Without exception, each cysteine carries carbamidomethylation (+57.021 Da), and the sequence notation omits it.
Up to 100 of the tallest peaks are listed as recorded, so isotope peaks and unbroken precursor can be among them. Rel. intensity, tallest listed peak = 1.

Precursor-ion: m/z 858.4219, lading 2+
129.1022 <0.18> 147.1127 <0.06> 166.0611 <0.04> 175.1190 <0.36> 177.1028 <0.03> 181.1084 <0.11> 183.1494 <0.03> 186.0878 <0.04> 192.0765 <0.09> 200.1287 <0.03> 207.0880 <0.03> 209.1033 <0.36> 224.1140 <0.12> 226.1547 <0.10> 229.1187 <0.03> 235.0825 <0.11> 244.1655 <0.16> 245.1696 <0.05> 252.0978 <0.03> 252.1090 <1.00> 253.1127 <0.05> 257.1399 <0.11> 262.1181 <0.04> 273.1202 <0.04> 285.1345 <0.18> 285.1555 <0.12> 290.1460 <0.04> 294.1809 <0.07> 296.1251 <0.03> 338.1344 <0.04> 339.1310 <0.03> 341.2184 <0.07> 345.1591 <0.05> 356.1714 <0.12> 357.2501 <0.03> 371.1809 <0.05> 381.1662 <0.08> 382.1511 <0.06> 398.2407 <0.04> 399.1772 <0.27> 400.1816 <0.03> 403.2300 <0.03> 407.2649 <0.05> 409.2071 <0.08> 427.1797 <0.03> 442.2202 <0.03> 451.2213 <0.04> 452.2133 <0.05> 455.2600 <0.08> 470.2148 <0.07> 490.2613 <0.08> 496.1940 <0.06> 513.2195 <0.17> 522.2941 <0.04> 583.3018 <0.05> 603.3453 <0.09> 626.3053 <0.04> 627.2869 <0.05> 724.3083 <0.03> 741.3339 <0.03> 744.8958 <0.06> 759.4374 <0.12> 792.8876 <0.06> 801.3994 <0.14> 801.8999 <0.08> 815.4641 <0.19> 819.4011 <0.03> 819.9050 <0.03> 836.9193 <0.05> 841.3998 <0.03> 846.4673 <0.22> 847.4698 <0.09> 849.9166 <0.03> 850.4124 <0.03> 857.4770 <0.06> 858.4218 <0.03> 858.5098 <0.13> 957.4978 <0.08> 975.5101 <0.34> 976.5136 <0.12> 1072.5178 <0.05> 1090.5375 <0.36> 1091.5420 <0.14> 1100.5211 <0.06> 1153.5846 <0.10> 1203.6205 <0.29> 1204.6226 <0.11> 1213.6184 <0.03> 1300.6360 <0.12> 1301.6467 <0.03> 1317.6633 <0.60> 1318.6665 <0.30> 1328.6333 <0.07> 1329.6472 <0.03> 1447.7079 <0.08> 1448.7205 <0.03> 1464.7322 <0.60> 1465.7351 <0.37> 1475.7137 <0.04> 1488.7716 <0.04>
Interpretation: (carb)-AHFNLDESGVLSLDR
Confidence: 0.99
Other candidates: -
Modifications: carbamylation on the N-terminus | Elemental formula: C73H114N22O26 | Precursor mass error: +1.0 ppm | Explained intensity: 67% | Backbone bonds with an ion: 13 of 14 | Protein: Hypoxia up-regulated protein 1 (HYOU1, Q9Y4L1) | Observed mass: 1714.829 Da | Order not fixed by the main ion series: G9-V10
Identified fragments: 175.1190 is y1, 290.1460 is y2, 403.2300 is y3, 490.2613 is y4, 603.3453 is y5, 759.4374 is y7, 846.4673 is y8, 975.5101 is y9, 1090.5375 is y10, 1203.6205 is y11, 1317.6633 is y12, 1464.7322 is y13, 801.3994 is y14 2+, 252.1090 is b2, 399.1772 is b3, 513.2195 is b4, 626.3053 is b5, 741.3339 is b6, 273.1202 is y2-NH3, 957.4978 is y9-H2O, 1072.5178 is y10-H2O, 1300.6360 is y12-NH3, 1447.7079 is y13-NH3, 792.8876 is y14-NH3 2+, 381.1662 is b3-H2O, 496.1940 is b4-NH3, 724.3083 is b6-NH3, 427.1797 is b7-NH3 2+, 224.1140 is a2, 371.1809 is a3, 858.4218 is parent 2+, 229.1187 is int. LD, 257.1399 is int. HF-CO, 262.1181 is int. FN, 285.1345 is int. HF, 253.1127 is b2 iso1, 400.1816 is b3 iso1, 801.8999 is y14 2+ iso1, 847.4698 is y8 iso1, 976.5136 is y9 iso1, 1091.5420 is y10 iso1, 1204.6226 is y11 iso1, 1301.6467 is y12-NH3 iso1, 1318.6665 is y12 iso1, 1448.7205 is y13-NH3 iso1, 1465.7351 is y13 iso1

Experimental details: Sample: Homo sapiens. The sample: clinical group: histologically normal; time: adult; material: CD4+ T cells; extract: basic reversed-phase peptide fractionation; method: basic reversed-phase fractionation, LTQ Orbitrap Elite; fraction: 09. Protein cleavage by trypsin. Frag. method: HCD.